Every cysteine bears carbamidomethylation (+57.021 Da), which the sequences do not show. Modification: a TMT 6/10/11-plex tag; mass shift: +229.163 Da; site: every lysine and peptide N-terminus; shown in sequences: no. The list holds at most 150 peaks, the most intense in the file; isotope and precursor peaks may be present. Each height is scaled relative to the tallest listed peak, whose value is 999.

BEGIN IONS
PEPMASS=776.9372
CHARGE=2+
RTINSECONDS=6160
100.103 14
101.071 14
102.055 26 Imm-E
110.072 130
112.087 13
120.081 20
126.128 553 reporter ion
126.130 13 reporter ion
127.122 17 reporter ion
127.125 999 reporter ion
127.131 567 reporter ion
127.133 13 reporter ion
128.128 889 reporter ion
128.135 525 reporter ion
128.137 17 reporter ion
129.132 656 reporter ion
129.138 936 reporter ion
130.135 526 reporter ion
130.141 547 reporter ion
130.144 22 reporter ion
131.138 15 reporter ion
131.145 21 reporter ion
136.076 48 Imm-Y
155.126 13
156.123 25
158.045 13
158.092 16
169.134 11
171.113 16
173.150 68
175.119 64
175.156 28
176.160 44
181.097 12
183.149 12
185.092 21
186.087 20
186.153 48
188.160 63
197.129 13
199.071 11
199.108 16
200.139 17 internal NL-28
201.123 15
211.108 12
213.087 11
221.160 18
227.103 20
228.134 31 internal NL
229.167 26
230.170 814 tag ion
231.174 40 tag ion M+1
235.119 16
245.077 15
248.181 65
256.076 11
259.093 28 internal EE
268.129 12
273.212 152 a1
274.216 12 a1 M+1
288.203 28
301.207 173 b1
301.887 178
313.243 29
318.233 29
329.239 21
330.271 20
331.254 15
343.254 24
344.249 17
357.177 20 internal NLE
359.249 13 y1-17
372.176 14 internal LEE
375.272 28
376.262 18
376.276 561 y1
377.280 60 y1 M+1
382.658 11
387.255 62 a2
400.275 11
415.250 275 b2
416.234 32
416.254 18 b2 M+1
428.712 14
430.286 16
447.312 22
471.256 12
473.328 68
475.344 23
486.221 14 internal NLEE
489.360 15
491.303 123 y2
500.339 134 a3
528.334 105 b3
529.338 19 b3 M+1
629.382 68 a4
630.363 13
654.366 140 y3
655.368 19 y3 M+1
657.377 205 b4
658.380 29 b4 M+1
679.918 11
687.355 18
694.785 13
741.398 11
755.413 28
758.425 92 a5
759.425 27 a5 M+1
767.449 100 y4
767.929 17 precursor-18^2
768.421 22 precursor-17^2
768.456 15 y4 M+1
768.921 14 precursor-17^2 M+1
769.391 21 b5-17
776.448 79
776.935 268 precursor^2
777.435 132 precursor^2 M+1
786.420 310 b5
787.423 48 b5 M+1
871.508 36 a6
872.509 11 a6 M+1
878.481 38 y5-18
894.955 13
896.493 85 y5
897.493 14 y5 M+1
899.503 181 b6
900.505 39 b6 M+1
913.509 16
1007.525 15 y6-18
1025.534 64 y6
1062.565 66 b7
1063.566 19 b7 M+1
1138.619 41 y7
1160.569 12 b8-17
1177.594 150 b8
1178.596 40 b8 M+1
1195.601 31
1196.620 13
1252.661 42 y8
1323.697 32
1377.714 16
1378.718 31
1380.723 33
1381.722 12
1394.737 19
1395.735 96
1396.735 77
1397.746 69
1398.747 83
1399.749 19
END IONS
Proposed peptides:
1. ANLEELYDK - 99%
Modifications: only the fixed ones
Elemental formula: C64[13C]8H115N13[15N]2O22
Calculated monoisotopic mass: 1551.8550 Da
Backbone bonds with an ion: 8 of 8
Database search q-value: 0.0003
Source protein: Required for meiotic nuclear division protein 1 homolog (Rmnd1, Q8CI78)
Protein positions: 381-389
Measured neutral mass: 1551.860 Da
Stretches of unproven order: none

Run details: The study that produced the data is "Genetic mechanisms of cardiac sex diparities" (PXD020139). Species sampled: Mus musculus. Sample details: material: heart; mixed conditions: sexes and strains or genotypes in one TMT set; fraction: 3. Digestion protease: trypsin. Tandem mass spectra were obtained on Q Exactive HF by means of HCD fragmentation.